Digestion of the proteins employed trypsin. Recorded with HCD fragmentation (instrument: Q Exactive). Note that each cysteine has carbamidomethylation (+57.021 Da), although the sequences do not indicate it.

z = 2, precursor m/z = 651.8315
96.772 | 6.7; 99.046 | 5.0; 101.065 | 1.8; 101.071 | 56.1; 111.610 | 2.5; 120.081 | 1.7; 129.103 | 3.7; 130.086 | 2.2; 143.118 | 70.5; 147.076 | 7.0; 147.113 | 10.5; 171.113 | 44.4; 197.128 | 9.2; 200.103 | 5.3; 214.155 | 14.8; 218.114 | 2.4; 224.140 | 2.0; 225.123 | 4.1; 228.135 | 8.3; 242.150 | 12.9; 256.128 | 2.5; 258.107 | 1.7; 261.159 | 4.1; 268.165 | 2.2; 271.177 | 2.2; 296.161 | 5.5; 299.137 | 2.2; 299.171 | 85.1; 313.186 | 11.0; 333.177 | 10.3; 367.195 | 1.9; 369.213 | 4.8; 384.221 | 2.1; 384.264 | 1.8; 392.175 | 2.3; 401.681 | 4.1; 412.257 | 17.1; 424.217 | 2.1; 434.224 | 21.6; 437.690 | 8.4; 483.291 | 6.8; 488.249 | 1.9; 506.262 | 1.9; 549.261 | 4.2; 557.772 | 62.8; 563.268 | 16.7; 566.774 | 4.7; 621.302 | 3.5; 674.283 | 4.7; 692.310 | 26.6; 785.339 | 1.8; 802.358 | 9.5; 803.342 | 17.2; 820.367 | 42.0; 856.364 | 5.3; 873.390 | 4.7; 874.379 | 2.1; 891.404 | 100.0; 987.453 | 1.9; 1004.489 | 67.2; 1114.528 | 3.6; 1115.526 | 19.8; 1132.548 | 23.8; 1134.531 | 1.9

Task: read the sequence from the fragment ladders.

With m/z 651.8315 and charge 2+, the precursor has a neutral mass of 1301.648 Da.

Series: y; read from: C-terminus; start: water plus a proton (19.018):
y1 147.113: +128.095 = K
y? 333.177: +186.064 = possibly W, or A + D, or E + G (order not shown)
y? 434.224: +101.047 = T
y? 563.268: +129.044 = E
y? 692.310: +129.042 = E
y? 820.367: +128.057 = Q
y? 891.404: +71.037 = A
y? 1004.489: +113.085 = L/I
y? 1132.548: +128.059 = Q
Delta mass, final y ion to intact peptide (MH+): 170.11 = possibly A + V, or G + L/I (order not shown)

The b series is read from the N-terminus and starts from a proton (1.007):
b2 171.113: +170.106 = possibly A + V, or G + L/I (order not shown)
b3 299.171: +128.058 = Q
b4 412.257: +113.086 = L/I
b5 483.291: +71.034 = A

Combined: (170.106 Da)QLAQEET(186.064 Da)K. These steps give only the mass of each gap. Any L could be I.

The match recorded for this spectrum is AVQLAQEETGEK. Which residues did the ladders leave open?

Gap 170.106 -> AV (170.106)
Gap 186.064 -> GE (186.064)
The peptide's calculated mass is 1301.646 Da.

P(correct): 99%
Peak identities: 147.113 (y1) | 333.177 (y3) | 434.224 (y4) | 563.268 (y5) | 692.310 (y6) | 820.367 (y7) | 891.404 (y8) | 1004.489 (y9) | 1132.548 (y10) | 566.774 (y10^2) | 171.113 (b2) | 299.171 (b3) | 412.257 (b4) | 483.291 (b5) | 129.103 (y1-18) | 130.086 (y1-17) | 802.358 (y7-18) | 803.342 (y7-17) | 401.681 (y7-18^2) | 873.390 (y8-18) | 874.379 (y8-17) | 437.690 (y8-17^2) | 1114.528 (y10-18) | 1115.526 (y10-17) | 557.772 (y10-18^2) | 143.118 (a2) | 271.177 (a3) | 200.103 (internal AQ) | 214.155 (internal QL-28) | 228.135 (internal VQ) | 242.150 (internal QL) | 258.107 (internal QE) | 313.186 (internal QLA) | 101.071 (imm Q)